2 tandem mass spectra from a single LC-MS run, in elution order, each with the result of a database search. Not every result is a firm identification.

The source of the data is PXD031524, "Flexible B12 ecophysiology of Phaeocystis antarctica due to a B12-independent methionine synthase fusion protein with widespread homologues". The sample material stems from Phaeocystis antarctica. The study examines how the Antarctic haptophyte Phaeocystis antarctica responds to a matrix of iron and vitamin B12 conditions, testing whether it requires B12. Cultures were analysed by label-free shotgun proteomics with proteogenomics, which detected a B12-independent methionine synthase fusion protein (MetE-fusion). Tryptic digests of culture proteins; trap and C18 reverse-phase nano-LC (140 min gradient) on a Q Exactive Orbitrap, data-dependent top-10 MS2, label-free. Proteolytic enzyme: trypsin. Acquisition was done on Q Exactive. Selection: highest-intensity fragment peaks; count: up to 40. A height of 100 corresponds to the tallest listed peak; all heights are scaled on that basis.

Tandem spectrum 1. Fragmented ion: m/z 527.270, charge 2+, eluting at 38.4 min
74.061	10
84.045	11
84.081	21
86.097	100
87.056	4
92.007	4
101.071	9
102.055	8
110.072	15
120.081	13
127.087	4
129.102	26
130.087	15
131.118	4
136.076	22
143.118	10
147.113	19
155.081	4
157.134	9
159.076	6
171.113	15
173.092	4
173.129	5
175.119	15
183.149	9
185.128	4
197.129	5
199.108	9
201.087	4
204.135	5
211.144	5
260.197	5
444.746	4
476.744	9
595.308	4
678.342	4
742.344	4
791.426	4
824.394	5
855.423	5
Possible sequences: not identified
Neutral mass: 1052.525 Da

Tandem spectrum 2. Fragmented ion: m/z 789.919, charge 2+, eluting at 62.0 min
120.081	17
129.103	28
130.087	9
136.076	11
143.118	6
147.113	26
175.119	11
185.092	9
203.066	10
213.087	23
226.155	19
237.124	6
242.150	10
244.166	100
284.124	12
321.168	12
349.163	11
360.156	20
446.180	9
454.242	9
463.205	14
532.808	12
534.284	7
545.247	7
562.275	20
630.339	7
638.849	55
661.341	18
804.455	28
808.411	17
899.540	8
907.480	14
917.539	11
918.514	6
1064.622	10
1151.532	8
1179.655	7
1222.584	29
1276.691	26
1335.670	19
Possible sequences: unknown
Neutral mass: 1577.823 Da